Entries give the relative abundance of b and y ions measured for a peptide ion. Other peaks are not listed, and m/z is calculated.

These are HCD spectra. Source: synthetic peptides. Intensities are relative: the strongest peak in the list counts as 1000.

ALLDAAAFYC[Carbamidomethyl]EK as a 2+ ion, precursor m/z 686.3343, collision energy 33
185.128 ... 1000 (b2)
1074.456 ... 700 (y9)
817.355 ... 650 (y6)
599.249 ... 590 (y4)
888.392 ... 590 (y7)
436.186 ... 570 (y3)
746.318 ... 570 (y5)
959.429 ... 460 (y8)
1187.540 ... 380 (y10)
147.113 ... 200 (y1)
413.239 ... 170 (b4)
298.213 ... 130 (b3)
276.155 ... 110 (y2)
484.277 ... 70 (b5)
555.314 ... 60 (b6)

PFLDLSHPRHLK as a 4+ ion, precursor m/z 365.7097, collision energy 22
551.809 ... 1000 (y9 2+)
437.754 ... 490 (y7 2+)
473.239 ... 490 (b4)
325.708 ... 453 (y5 2+)
394.238 ... 434 (y6 2+)
608.352 ... 302 (y10 2+)
494.296 ... 226 (y8 2+)
650.410 ... 226 (y5)
329.866 ... 189 (y8 3+)
454.926 ... 170 (y11 3+)
245.128 ... 151 (b2)
147.113 ... 113 (y1)
405.711 ... 94 (b7 2+)
405.903 ... 94 (y10 3+)
358.213 ... 76 (b3)
586.324 ... 76 (b5)
263.161 ... 38 (y6 3+)
600.817 ... 38 (b10 2+)
260.197 ... 19 (y2)
355.194 ... 19 (b9 3+)

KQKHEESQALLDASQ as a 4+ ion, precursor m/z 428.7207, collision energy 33
533.767 ... 1000 (b9 2+)
147.076 ... 610 (y1)
498.249 ... 480 (b8 2+)
590.309 ... 400 (b10 2+)
234.108 ... 330 (y2)
704.365 ... 170 (b12 2+)
434.220 ... 120 (b7 2+)
646.852 ... 90 (b11 2+)
533.257 ... 70 (y5)
305.146 ... 40 (y3)
332.502 ... 40 (b8 3+)
390.704 ... 40 (b6 2+)
420.173 ... 30 (y4)
651.357 ... 30 (b5)
717.378 ... 30 (y7)
257.161 ... 20 (b2)
326.182 ... 20 (b5 2+)
385.256 ... 20 (b3)
469.912 ... 20 (b12 3+)
995.490 ... 20 (b8)
1066.528 ... 20 (b9)

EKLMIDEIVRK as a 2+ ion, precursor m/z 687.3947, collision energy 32
1003.560 ... 1000 (y8)
1116.645 ... 870 (y9)
872.520 ... 780 (y7)
759.436 ... 680 (y6)
371.229 ... 520 (b3)
644.409 ... 430 (y5)
258.145 ... 320 (b2)
558.826 ... 240 (y9 2+)
622.873 ... 210 (y10 2+)
502.269 ... 190 (b4)
147.113 ... 140 (y1)
614.342 ... 130 (b10 2+)
515.366 ... 120 (y4)
303.214 ... 100 (y2)
402.282 ... 100 (y3)
615.353 ... 60 (b5)
730.380 ... 50 (b6)